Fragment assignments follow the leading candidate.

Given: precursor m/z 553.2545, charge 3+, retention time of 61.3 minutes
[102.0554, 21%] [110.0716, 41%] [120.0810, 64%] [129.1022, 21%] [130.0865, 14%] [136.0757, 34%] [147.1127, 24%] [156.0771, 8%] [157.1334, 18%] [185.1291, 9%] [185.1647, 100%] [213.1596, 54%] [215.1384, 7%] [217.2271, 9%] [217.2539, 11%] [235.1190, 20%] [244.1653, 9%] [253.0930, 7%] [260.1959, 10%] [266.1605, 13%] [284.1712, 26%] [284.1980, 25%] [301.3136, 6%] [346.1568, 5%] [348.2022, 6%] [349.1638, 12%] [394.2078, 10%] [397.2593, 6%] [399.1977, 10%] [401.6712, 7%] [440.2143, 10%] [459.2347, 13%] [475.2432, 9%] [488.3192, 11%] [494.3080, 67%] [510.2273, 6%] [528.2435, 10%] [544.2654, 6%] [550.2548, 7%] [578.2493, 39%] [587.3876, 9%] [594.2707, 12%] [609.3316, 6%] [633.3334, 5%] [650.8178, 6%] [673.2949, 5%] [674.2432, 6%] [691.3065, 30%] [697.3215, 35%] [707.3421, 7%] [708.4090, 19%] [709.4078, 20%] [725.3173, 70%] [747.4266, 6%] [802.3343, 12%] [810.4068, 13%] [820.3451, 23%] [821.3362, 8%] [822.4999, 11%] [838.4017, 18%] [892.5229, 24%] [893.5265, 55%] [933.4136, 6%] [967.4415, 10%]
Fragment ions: 147.1127 y1+ +K | 284.1712 y2+ +H | 399.1977 y3+ +D | 528.2435 y4+ +E | 691.3065 y5+ +Y | 346.1568 y5++ | 820.3451 y6+ +E | 475.2432 b4+ | 578.2493 b5+ +C | 725.3173 b6+ +F | 838.4017 b7+ +L | 967.4415 b8+ +E | 129.1022 y1-H2O+ | 130.0865 y1-NH3+ | 266.1605 y2-H2O+ | 510.2273 y4-H2O+ | 673.2949 y5-H2O+ | 802.3343 y6-H2O+ | 401.6712 y6-H2O++ | 156.0771 b3-NH3++ | 550.2548 a5+ | 697.3215 a6+ | 810.4068 a7+ | 102.0554 imm E | 110.0716 imm H | 120.0810 imm F | 136.0757 imm Y
Interpretation: NRGFCFLEYEDHK
Confidence: 0.99
Could also be: nothing close
Modified residues: none | Theoretical neutral mass: 1656.7355 Da | Precursor error: +3.7 ppm | Matched intensity: 48% | Cleavages seen: 9 of 12 | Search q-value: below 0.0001 | Observed mass: 1656.742 Da
Another precursor seems to contribute: LVAIVDPHIK/2 at m/z 552.84, with 213.1596 b2+ | 260.1959 y2+ | 284.1980 b3+ | 494.3080 y4+ | 609.3316 y5+ | 892.5229 y8+

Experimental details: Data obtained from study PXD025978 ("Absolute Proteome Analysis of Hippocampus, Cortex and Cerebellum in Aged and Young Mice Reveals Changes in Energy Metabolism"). Material from Mus musculus was analysed. Experimental condition: strain: C57BL/10J; extract: SDS lysate, MED FASP LysC and trypsin digest. Proteins were proteolysed with trypsin. The spectra come from Q Exactive HF, and fragmentation was by HCD.